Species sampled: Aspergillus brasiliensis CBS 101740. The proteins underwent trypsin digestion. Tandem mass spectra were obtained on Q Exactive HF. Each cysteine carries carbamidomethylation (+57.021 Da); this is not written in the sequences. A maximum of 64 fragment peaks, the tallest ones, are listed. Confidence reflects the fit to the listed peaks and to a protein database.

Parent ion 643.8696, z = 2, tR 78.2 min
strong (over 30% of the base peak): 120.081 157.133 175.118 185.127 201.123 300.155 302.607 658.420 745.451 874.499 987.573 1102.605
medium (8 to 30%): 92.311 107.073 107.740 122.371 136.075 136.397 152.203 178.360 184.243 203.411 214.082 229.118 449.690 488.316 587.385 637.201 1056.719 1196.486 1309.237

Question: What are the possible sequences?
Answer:
1) LADLESAVSLLR | 99%

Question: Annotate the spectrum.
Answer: 175.118 y1; 488.316 y4; 587.385 y5; 658.420 y6; 745.451 y7; 874.499 y8; 987.573 y9; 1102.605 y10; 185.127 b2; 300.155 b3; 157.133 a2; 201.123 internal SL; 229.118 internal DL